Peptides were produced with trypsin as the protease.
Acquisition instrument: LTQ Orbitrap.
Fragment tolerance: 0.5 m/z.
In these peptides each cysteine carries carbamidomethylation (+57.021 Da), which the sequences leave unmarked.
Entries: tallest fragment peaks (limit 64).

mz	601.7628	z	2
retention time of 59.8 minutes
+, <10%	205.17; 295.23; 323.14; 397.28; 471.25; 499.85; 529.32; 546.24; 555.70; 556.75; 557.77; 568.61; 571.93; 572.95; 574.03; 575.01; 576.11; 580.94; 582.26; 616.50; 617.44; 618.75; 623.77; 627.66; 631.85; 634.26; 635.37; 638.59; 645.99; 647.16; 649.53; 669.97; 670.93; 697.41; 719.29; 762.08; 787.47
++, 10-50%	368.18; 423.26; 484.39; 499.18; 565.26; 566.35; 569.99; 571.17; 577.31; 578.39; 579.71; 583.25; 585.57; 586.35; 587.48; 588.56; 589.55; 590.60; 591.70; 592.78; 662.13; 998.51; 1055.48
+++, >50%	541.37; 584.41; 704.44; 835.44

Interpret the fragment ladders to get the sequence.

Given a precursor m/z of 601.7628 and a charge of 2+, the neutral mass equals 1201.511 Da.

y series, reading in from the C-terminus, initial value water plus a proton (19.018):
y 397.28: +378.26 = a gap, not read here
y 484.39: +87.11 = S
y 541.37: +56.98 = G
y 704.44: +163.07 = Y
y 835.44: +131.00 = M
y 998.51: +163.07 = Y
y 1055.48: +56.97 = G
From the final y ion to the whole peptide (MH+): 147.04 = F

b ladder as read from the N-terminus, with a proton (1.007) as the base:
b2 205.17: +204.16 = a gap that may be F + G, or G + M(+15.99) (this step gives no order)
b3 368.18: +163.01 = Y
b4 499.18: +131.00 = M
b6 719.29: +220.11 = a gap that may be G + Y (this step gives no order)

Result: FGYMYGS[378.26], incomplete where a mass is shown.

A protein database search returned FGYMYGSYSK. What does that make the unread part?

378.26 = YSK (calculated 378.190)
The peptide's calculated mass is 1201.511 Da.

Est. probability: 0.99
Ion assignments: b2 (205.17); b3 (368.18); y3 (397.28); a4 (471.25); y4 (484.39); b4 (499.18); y8^2 (499.85); y5 (541.37); prec-18^2 (592.78); y6 (704.44); b6 (719.29); y7 (835.44); y8 (998.51); y9 (1055.48)